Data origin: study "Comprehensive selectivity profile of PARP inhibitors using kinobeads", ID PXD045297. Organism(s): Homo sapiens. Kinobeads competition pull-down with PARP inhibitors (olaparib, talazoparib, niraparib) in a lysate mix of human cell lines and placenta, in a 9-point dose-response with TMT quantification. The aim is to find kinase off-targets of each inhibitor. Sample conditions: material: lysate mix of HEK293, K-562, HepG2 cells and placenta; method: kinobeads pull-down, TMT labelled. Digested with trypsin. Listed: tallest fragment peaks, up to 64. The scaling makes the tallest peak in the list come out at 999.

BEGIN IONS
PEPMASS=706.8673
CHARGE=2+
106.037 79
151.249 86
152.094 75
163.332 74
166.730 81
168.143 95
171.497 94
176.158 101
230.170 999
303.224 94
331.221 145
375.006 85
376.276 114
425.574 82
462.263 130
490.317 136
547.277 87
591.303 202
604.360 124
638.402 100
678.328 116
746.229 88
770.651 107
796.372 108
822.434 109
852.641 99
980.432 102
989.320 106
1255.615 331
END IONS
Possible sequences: {"[+229.1629]-TMESMNGGK[+229.1629]": 0.99}
Modified residues: a TMT 6/10/11-plex tag on the N-terminus and a TMT 6/10/11-plex tag on K9; Molecular formula: C52[13C]8H103N13[15N]2O19S2; Calculated monoisotopic mass: 1411.7205 Da; Intensity explained: 55%; Protein: Aldehyde dehydrogenase 1A1 (ALDH1A1, P00352); Residues: 105-113; Taxon: Homo sapiens; Specificity: one end was not made by the enzyme; Residues the ladder does not order: none
Explained peaks: 230.170: tag ion; 303.224: a1; 331.221: b1; 376.276: y1; 462.263: b2; 490.317: y3; 591.303: b3; 604.360: y4; 678.328: b4; 822.434: y6; 980.432: b7